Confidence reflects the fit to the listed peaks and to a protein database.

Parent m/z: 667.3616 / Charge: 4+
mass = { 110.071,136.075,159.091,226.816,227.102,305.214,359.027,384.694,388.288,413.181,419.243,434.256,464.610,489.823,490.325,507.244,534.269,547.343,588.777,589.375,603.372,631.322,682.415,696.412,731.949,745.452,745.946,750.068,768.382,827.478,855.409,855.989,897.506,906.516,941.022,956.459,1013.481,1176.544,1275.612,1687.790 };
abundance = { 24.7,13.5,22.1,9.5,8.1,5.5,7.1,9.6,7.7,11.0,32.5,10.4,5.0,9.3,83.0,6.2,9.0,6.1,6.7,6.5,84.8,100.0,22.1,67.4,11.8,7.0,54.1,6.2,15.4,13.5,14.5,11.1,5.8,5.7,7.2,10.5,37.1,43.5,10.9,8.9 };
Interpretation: [+304.2071]-ELK[+304.2071]PEWVYGTSHPDIMR
Certainty: 0.99
Other candidates: none in contention
Modified residues: a TMTpro tag on the N-terminus and a TMTpro tag on K3
Elemental formula: C109[13C]14H190N26[15N]4O33S
Monoisotopic mass: 2665.4183 Da
Matched intensity: 90%
Backbone bonds with an ion: 13 of 16
Source protein: Uncharacterized protein (Bd0183, Q6MRA8)
Location: 191-207
Taxon: Bdellovibrio bacteriovorus
Identified fragments: 110.071: immonium H, 136.075: immonium Y, 159.091: immonium W, 227.102: int PE, 305.214: cleaved tag, 384.694: y6++, 413.181: int PEW, 419.243: y3+, 434.256: b1+, 490.325: b3++, 507.244: y9++, 534.269: y4+, 547.343: b2+, 588.777: y10++, 603.372: b5++, 631.322: y5+, 696.412: b6++, 745.946: b7++, 750.068: b14+++, 768.382: y6+, 827.478: b8++, 855.409: y7+, 855.989: b9++, 897.506: b10-H2O++, 906.516: b10++, 941.022: b11-H2O++, 956.459: y8+, 1013.481: y9+, 1176.544: y10+, 1275.612: y11+, 1687.790: y14+

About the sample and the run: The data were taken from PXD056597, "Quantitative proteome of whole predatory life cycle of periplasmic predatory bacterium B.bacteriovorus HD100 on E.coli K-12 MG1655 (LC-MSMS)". In terms of species, the sample is from Bdellovibrio bacteriovorus HD100. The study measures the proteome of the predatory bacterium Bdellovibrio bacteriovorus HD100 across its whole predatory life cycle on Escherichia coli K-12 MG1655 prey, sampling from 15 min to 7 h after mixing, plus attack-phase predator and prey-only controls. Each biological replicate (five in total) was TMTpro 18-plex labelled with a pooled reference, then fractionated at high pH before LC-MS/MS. Experimental condition: strain: HD100 and K-12 MG1655; material: cell pellet; genotype: wild type; medium: Ca/HEPES buffer. Proteolytic enzyme: trypsin. Tandem mass spectra were obtained on Orbitrap Fusion Lumos.